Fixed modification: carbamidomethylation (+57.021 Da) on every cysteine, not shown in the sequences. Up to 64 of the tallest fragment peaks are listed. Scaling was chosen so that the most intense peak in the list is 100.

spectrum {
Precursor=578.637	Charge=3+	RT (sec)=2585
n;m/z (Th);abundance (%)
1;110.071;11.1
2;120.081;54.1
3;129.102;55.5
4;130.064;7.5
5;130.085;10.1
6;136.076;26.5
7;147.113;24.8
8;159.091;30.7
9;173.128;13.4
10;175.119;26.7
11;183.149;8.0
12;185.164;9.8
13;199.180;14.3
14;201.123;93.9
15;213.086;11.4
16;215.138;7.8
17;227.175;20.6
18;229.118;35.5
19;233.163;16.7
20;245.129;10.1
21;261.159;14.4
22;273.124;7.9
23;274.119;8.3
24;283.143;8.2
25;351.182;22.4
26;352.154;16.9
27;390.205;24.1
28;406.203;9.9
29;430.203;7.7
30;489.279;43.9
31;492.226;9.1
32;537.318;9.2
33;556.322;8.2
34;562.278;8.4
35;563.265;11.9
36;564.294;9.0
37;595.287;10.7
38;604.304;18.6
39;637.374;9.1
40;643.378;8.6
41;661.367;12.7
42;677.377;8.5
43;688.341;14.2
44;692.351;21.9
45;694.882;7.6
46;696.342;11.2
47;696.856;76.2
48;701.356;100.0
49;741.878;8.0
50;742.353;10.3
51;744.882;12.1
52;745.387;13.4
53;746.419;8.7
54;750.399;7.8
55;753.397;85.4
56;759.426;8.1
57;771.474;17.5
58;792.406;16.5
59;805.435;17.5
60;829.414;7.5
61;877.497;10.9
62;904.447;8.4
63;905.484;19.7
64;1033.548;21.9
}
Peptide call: DLIYRMLQPDVSQR, very high
Mods: none
Formula: C75H124N22O23S
Calculated monoisotopic mass: 1732.8930 Da
Share of listed intensity explained: 58%
Marked peaks: 136.076 is imm(Y) | 175.119 is y1 | 199.180 is int. LI-CO | 201.123 is a2 | 213.086 is int. PD | 227.175 is int. LI | 229.118 is b2 | 351.182 is y6++ | 390.205 is y3 | 406.203 is y7-H2O++ | 489.279 is y4 | 564.294 is int. IYRM | 604.304 is y5 | 661.367 is b5 | 688.341 is y11-NH3++ | 696.856 is y11++ | 701.356 is y6 | 744.882 is y12-NH3++ | 745.387 is y12-NH3++ M+1 | 753.397 is y12++ | 792.406 is b6 | 829.414 is y7 | 877.497 is a7 | 905.484 is b7 | 1033.548 is b8

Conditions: Sample conditions: run type: standard. Fragmented using HCD. Origin: chemical peptide synthesis.